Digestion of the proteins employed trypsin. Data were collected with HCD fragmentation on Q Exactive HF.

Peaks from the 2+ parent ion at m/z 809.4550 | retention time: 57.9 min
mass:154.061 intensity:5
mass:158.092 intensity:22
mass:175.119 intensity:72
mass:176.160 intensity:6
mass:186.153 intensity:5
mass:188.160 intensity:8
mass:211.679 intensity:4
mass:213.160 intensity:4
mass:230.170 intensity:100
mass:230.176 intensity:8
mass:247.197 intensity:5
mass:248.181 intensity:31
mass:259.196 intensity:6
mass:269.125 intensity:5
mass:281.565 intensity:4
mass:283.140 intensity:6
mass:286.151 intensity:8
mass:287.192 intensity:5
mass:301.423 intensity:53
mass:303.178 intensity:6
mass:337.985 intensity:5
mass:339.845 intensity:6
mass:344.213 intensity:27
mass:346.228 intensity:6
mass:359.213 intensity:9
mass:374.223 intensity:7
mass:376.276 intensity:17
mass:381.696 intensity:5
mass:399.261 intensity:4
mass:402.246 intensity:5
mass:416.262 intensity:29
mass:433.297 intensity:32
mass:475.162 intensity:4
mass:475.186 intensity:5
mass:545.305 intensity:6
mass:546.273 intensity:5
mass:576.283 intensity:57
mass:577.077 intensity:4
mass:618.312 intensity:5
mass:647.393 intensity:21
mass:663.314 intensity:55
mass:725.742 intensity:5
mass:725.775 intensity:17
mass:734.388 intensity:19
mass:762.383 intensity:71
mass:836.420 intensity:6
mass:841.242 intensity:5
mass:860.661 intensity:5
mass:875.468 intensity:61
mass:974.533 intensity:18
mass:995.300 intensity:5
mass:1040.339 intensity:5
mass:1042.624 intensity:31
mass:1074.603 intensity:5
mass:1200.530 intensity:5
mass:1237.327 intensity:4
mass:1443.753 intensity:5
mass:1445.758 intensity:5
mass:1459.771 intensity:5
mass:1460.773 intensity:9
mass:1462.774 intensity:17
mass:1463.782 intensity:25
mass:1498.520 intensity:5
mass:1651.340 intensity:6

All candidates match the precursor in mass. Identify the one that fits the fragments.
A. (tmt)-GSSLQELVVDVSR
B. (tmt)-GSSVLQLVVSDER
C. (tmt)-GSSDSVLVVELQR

The answer is C.

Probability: 0.99
Assigned peaks:
y(1)	175.119
y(2)	303.178
y(3)	416.262
y(4)	545.305
y(9)	1042.624
b(1)	287.192
b(2)	374.223
b(4)	576.283
b(5)	663.314
b(6)	762.383
b(7)	875.468
b(8)	974.533
y(1)-NH3	158.092
y(2)-NH3	286.151
a(1)	259.196
a(2)	346.228
a(6)	734.388
internal VL	213.160
internal SVLV	399.261
intact tag	230.170